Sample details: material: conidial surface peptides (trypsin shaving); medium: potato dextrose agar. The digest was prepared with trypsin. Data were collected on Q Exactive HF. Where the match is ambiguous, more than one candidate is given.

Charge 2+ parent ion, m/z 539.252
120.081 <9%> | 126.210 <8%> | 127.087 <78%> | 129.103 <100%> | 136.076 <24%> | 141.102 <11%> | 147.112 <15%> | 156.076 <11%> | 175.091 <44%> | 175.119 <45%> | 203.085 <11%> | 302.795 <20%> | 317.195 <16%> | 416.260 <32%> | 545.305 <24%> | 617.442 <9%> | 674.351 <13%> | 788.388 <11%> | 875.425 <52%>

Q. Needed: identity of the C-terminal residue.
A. R (arginine).

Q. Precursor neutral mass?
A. From (m/z − 1.00728) × 2 we get 1076.489 Da.

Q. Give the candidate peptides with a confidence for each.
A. AMSNEEVAAR, very high

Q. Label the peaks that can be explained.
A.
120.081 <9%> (?) | 126.210 <8%> (?) | 127.087 <78%> (?) | 129.103 <100%> (?) | 136.076 <24%> (?) | 141.102 <11%> (?) | 147.112 <15%> (?) | 156.076 <11%> (?) | 175.091 <44%> (a2) | 175.119 <45%> (y1) | 203.085 <11%> (b2) | 302.795 <20%> (?) | 317.195 <16%> (y3) | 416.260 <32%> (y4) | 545.305 <24%> (y5) | 617.442 <9%> (?) | 674.351 <13%> (y6) | 788.388 <11%> (y7) | 875.425 <52%> (y8)

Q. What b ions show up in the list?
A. b2.

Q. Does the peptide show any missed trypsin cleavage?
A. No missed cleavages.